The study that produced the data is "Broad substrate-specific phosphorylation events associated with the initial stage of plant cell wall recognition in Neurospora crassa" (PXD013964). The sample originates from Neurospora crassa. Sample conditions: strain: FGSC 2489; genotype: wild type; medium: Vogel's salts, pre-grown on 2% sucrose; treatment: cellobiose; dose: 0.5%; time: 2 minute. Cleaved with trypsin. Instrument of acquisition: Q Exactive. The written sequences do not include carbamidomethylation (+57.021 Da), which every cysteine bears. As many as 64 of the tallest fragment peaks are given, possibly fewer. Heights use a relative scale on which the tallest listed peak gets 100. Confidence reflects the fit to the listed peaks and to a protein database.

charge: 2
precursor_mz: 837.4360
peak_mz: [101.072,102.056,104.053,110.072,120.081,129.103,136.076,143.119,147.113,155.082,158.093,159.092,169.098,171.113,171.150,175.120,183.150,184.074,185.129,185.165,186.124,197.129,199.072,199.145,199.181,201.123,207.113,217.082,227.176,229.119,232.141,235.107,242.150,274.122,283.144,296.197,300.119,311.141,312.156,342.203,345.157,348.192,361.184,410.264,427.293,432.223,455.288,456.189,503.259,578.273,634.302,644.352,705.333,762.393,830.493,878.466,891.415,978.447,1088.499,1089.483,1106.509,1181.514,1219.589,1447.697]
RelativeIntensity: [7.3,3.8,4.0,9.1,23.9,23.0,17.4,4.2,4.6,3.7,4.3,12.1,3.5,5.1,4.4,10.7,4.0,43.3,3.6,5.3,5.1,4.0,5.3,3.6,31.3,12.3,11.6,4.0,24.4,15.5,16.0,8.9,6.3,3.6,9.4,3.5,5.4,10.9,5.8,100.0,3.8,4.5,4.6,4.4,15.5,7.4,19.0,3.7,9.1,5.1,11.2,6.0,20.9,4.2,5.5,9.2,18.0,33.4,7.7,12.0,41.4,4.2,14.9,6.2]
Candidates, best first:
1) ILDLIQSWAMAAEGR (almost certain, 99%)
Modifications: none
Chemical formula: C74H120N20O22S
Error: -1.9 ppm
Explained intensity: 63%
Protein: Vacuolar protein sorting-associated protein 27 (vps27, Q7RZJ2)
Position in protein: 115-129
Observed mass: 1672.857 Da
Order taken from the database: none
Peaks accounted for: 101.072: imm(Q), 102.056: imm(E), 104.053: imm(M), 158.093: y1-NH3+, 159.092: imm(W), 175.120: y1+, 199.181: a2+, 201.123: int(LD-CO), 227.176: b2+, 229.119: int(LD), 232.141: y2+, 242.150: int(IQ), 274.122: int(AMA), 342.203: b3+, 345.157: int(SWA), 361.184: y3+, 427.293: a4+, 432.223: y4+, 455.288: b4+, 503.259: y5+, 634.302: y6+, 705.333: y7+, 891.415: y8+, 978.447: y9+, 1088.499: y10-H2O+, 1089.483: y10-NH3+, 1106.509: y10+, 1219.589: y11+, 1447.697: y13+